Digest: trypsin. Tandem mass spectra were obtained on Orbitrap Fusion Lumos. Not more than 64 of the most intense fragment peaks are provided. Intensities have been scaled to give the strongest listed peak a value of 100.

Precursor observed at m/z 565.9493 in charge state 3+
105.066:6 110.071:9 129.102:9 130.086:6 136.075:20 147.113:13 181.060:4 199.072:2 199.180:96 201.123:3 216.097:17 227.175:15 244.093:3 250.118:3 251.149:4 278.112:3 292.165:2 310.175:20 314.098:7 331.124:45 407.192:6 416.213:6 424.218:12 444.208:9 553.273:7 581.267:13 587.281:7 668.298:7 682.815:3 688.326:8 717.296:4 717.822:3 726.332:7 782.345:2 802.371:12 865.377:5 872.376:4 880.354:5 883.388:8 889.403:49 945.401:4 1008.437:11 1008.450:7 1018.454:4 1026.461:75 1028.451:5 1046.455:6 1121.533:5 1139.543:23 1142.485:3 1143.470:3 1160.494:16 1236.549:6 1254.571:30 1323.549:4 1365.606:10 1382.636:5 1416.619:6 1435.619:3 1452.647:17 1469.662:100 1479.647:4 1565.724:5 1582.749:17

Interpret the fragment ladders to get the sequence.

The neutral mass of the precursor (m/z 565.9493, 3+) is 1694.826 Da.

y ions in order from the C-terminus, measured from water plus a proton (19.018):
y1 147.113: +128.095 = K
y2 310.175: +163.062 = Y
y3 424.218: +114.043 = N
y4 587.281: +163.063 = Y
y5 688.326: +101.045 = T
y6 802.371: +114.045 = N
y7 889.403: +87.032 = S
y8 1026.461: +137.058 = H
y9 1139.543: +113.082 = L/I
y10 1254.571: +115.028 = D
y11 1382.636: +128.065 = Q
y12 1469.662: +87.026 = S
y13 1582.749: +113.087 = L/I
From: last y ion; to: whole peptide (MH+); difference: 113.08 = L/I

The matched peptide is LISQDIHSNTYNYK, calculated mass 1694.826 Da. The mass differences alone cannot distinguish L from I.

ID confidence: 0.99
Peak annotations: 147.11 y1 | 310.18 y2 | 424.22 y3 | 587.28 y4 | 688.33 y5 | 802.37 y6 | 889.40 y7 | 1026.46 y8 | 1139.54 y9 | 1254.57 y10 | 1382.64 y11 | 1469.66 y12 | 1582.75 y13 | 227.18 b2 | 129.10 y1-H2O | 130.09 y1-NH3 | 292.17 y2-H2O | 407.19 y3-NH3 | 872.38 y7-NH3 | 1008.45 y8-H2O | 1121.53 y9-H2O | 1365.61 y11-NH3 | 682.82 y11-H2O 2+ | 1452.65 y12-NH3 | 726.33 y12-H2O 2+ | 1565.72 y13-NH3 | 199.18 a2 | 201.12 IS internal | 216.10 SQ internal | 244.09 QD internal | 250.12 YN-CO internal | 251.15 IH internal | 278.11 YN internal | 331.12 SQD internal | 444.21 ISQD internal | 110.07 imm. H | 136.08 imm. Y